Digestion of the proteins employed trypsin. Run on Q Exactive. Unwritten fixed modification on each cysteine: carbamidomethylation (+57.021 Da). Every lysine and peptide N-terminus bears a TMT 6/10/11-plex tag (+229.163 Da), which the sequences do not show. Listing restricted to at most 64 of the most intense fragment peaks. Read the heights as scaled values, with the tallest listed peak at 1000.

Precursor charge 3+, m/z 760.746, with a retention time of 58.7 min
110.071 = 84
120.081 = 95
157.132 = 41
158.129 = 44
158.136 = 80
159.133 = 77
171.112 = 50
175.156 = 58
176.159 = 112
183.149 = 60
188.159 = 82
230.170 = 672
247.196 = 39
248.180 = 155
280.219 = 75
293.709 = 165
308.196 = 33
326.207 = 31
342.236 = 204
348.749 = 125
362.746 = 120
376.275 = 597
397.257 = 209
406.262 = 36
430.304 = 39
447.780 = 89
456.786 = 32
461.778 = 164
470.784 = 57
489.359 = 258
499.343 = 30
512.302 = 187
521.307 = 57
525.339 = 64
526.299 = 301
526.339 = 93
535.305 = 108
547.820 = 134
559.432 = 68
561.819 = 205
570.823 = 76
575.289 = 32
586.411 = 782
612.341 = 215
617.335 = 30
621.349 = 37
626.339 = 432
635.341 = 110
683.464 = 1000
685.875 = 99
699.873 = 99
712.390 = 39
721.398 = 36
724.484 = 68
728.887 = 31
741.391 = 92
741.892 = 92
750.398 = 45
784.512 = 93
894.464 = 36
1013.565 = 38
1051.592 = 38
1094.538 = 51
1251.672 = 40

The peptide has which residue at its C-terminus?
K, that is, lysine.

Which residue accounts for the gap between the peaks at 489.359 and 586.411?
Here the gap is 97.052, a match for proline (P) with its residue mass of 97.053.

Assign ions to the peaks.
m/z 683.46: y(4)
m/z 586.41: y(3)
m/z 230.17: cleaved tag
m/z 376.28: y(1)
m/z 626.34: b(7)-H3PO4++
m/z 526.30: b(5)-H3PO4++
m/z 489.36: y(2)
m/z 397.26: b(3)-H3PO4++
m/z 561.82: b(6)-H3PO4++
m/z 342.24: y(4)++
m/z 293.71: y(3)++
m/z 461.78: b(4)-H3PO4++
m/z 362.75: b(2)++
m/z 699.87: b(8)-H3PO4++
m/z 120.08: immonium F
m/z 784.51: y(5)
m/z 110.07: immonium H
m/z 724.48: b(2)
m/z 559.43: a(1)
m/z 750.40: b(9)-H3PO4++
m/z 1251.67: b(7)-H3PO4
m/z 1051.59: b(5)-H3PO4
m/z 308.20: internal PPL
m/z 575.29: b(5)++

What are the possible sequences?
KHS[+79.9663]EEAEFTPPLK
Probability: 99%
Runners-up: none

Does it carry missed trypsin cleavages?
1 (after K1).

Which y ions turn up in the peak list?
y1, y2, y3, y4 and y5.

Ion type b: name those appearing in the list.
b2 and b5.